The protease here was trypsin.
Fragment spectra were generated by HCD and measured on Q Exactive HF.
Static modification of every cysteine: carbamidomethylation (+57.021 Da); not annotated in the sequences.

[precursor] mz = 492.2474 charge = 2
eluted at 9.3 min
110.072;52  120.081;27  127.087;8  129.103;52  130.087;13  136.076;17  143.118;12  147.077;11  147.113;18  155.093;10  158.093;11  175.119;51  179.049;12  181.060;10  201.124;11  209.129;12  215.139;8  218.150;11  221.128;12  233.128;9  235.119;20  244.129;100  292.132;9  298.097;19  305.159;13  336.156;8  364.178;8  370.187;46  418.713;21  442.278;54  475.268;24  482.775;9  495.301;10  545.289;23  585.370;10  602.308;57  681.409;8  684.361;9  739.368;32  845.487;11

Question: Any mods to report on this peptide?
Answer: Negative.

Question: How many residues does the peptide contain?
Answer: A total of 8 residues.

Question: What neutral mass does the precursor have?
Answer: Result 982.480 Da; calc: (m/z − 1.00728) × 2.

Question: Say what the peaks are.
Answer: 175.119 is y1, 442.278 is y4, 602.308 is y5, 739.368 is y6, 370.187 is y6++, 418.713 is y7++, 158.093 is y1-NH3, 364.178 is b3-H2O, 235.119 is int. PH, 298.097 is int. HC, 110.072 is Imm-H, 120.081 is Imm-F

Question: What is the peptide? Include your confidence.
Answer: {"FPHCPLGR": 0.99}

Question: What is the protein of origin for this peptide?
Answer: Nuclear polyadenylated RNA-binding protein NAB2 (NAB2, P32505), residues 265 to 272.

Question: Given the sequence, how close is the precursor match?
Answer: From the calculated m/z, 492.2476, an error of -0.5 ppm follows.

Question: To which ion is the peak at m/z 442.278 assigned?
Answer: m/z: 442.278 | Ion: y4 | Description: the last 4 residues (PLGR), charge 1+